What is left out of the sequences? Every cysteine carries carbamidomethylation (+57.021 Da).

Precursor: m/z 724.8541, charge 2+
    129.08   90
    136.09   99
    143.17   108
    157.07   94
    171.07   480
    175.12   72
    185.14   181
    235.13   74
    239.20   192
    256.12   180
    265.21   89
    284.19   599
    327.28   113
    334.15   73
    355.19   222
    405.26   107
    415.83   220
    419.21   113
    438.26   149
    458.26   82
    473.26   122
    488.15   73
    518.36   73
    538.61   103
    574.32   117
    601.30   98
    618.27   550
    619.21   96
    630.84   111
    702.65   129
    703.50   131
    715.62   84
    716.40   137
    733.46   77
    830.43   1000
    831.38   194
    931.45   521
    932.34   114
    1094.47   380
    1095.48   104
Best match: VALAYTPDCPWR, probability 99%
Modifications: only the fixed ones
Elemental formula: C66H97N17O18S
Error: +1.3 ppm
Share of listed intensity explained: 75%
Backbone bonds with an ion: 9 of 11
Precursor neutral mass: 1447.694 Da
What each peak is:
    129.08   90 unknown
    136.09   99 imm(Y)
    143.17   108 a2
    157.07   94 y1-H2O
    171.07   480 b2
    175.12   72 y1
    185.14   181 unknown
    235.13   74 unknown
    239.20   192 unknown
    256.12   180 a3
    265.21   89 unknown
    284.19   599 b3
    327.28   113 a4
    334.15   73 unknown
    355.19   222 b4
    405.26   107 unknown
    415.83   220 y6++
    419.21   113 unknown
    438.26   149 unknown
    458.26   82 y3
    473.26   122 unknown
    488.15   73 unknown
    518.36   73 b5
    538.61   103 unknown
    574.32   117 y9-H2O++
    601.30   98 b6-H2O or y4-NH3
    618.27   550 y4
    619.21   96 y4 iso1
    630.84   111 y10-H2O++
    702.65   129 unknown
    703.50   131 unknown
    715.62   84 unknown
    716.40   137 b7
    733.46   77 y5
    830.43   1000 y6
    831.38   194 unknown
    931.45   521 y7
    932.34   114 y7 iso1
    1094.47   380 y8
    1095.48   104 y8 iso1

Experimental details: Species in the dataset: Rhizobium sp. Leaf68 and Sphingomonas sp. Leaf257. The peptides come from proteins digested with trypsin. The mass spectrometer used was Orbitrap Fusion, with HCD as the fragmentation method. Fragment tolerance: 0.5 m/z.